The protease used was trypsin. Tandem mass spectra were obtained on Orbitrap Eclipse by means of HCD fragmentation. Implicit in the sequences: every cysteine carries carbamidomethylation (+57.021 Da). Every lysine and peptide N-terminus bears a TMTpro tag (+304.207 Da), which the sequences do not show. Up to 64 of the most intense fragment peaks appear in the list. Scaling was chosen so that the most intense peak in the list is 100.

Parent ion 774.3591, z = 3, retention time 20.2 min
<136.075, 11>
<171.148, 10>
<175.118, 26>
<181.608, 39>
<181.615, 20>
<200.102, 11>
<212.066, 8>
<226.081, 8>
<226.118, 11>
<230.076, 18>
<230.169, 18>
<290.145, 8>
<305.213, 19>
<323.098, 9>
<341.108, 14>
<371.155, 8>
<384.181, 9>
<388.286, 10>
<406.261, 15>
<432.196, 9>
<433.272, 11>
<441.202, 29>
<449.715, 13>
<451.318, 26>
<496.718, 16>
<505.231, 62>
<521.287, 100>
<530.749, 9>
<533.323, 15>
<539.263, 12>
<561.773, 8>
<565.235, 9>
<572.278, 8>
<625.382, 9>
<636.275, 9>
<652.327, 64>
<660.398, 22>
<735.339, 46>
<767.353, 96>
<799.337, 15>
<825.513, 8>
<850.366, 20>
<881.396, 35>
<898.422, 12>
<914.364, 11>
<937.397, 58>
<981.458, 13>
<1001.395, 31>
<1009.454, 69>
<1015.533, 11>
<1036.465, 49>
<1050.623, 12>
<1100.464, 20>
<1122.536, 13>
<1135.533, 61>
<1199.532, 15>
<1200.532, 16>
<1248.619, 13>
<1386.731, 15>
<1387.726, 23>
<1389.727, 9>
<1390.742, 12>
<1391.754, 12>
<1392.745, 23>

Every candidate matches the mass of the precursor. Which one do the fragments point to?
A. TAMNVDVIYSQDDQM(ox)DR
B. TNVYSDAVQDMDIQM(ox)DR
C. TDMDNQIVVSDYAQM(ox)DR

C fits best.

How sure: very high, 99%
Peak assignments:
| m/z | ion |
|---|---|
| 175.118 | y1 |
| 290.145 | y2 |
| 565.235 | y4 |
| 636.275 | y5 |
| 799.337 | y6 |
| 914.364 | y7 |
| 1001.395 | y8 |
| 1100.464 | y9 |
| 1199.532 | y10 |
| 406.261 | b1 |
| 521.287 | b2 |
| 652.327 | b3 |
| 767.353 | b4 |
| 881.396 | b5 |
| 1009.454 | b6 |
| 1122.536 | b7 |
| 572.278 | y5-CH4SO |
| 735.339 | y6-CH4SO |
| 850.366 | y7-CH4SO |
| 937.397 | y8-CH4SO |
| 1036.465 | y9-CH4SO |
| 1135.533 | y10-CH4SO |
| 1248.619 | y11-CH4SO |
| 981.458 | a6 |
| 136.075 | imm Y |
| 305.213 | cleaved tag |
| 1200.532 | y10 13C |